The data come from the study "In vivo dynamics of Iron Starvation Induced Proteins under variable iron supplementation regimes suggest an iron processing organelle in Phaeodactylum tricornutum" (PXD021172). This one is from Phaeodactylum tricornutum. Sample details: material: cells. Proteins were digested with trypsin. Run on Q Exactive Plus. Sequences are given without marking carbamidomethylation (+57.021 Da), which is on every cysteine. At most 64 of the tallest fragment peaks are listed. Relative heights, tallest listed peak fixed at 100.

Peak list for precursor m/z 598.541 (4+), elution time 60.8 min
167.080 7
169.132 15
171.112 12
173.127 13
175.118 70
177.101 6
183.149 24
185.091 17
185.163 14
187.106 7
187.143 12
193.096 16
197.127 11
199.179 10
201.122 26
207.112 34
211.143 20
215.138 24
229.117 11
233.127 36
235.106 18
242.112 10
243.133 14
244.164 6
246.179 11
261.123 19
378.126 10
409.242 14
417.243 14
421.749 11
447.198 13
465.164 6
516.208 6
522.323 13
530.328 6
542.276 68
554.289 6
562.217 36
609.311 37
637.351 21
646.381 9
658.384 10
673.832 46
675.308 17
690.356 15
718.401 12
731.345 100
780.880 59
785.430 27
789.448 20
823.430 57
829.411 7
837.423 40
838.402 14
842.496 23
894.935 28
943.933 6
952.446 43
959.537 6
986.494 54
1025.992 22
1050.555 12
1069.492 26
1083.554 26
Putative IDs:
* VGPSFDDLVDESRFHCLIER (confidence 0.99)
Mods: only the fixed ones | Calculated mass: 2390.1325 Da | Matched intensity: 36% | Taxon: Phaeodactylum tricornutum
Fragment annotation: 175.118 = y1, 242.112 = internal-GPS, 378.126 = internal-FDD, 417.243 = y3, 530.328 = y4, 609.311 = y9^2, 673.832 = y10^2, 690.356 = y5, 731.345 = y11^2, 780.880 = y12^2, 837.423 = y13^2, 894.935 = y14^2, 943.933 = y15-17^2, 952.446 = y15^2, 1069.492 = y17^2